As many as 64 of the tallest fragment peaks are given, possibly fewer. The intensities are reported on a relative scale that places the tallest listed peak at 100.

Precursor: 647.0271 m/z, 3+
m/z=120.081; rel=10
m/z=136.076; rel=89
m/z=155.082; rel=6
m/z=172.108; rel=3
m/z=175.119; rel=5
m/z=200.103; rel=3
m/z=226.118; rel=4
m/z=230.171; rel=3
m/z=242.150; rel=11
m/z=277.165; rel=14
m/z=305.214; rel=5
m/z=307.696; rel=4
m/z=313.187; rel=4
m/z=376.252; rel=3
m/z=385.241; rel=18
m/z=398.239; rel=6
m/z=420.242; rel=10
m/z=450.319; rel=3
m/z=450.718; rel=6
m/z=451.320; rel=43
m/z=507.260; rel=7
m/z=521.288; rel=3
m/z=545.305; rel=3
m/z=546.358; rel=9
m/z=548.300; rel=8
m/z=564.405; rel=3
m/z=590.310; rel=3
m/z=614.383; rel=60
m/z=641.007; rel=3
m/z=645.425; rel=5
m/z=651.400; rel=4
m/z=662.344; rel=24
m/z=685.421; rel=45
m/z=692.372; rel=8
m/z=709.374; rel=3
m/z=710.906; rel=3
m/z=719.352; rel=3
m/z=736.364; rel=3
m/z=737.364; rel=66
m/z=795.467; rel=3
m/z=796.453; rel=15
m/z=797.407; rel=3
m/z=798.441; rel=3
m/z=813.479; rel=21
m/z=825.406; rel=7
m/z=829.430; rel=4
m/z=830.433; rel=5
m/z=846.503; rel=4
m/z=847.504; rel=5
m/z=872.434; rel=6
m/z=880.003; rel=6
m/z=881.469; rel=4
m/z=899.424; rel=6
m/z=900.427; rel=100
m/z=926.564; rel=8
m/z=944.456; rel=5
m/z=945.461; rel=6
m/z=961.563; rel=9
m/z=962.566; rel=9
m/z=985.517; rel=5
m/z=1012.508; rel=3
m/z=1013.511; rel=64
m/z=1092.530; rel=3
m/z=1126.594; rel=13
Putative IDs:
1. [TMTpro]-DTSEYIIQAYK[TMTpro] - very strong, 99%
Chemical formula: C76[13C]14H141N15[15N]4O27; Theoretical neutral mass: 1938.0595 Da; Error: -0.0 ppm; Share of listed intensity explained: 71%; Protein's organism: Mus musculus; Neutral mass: 1938.059 Da
Fragment assignments:
* 136.076 = Y immonium
* 172.108 = internal QA-CO
* 200.103 = internal QA
* 242.150 = internal IQ
* 305.214 = intact tag
* 307.696 = y2++
* 313.187 = internal IQA
* 420.242 = b1
* 451.320 = y1
* 521.288 = b2
* 590.310 = b3-H2O
* 614.383 = y2
* 685.421 = y3
* 719.352 = b4-H2O
* 737.364 = b4
* 795.467 = y4-H2O
* 796.453 = y4-NH3
* 813.479 = y4
* 872.434 = a5
* 900.427 = b5
* 926.564 = y5
* 985.517 = a6
* 1013.511 = b6
* 1126.594 = b7

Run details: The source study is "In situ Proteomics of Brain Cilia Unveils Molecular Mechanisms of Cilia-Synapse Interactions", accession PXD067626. Material from Mus musculus was analysed. Conditions of this sample: extract: streptavidin-enriched biotinylated proteins; fraction: fraction 6. Protein cleavage by trypsin. Fragment ions were generated by HCD.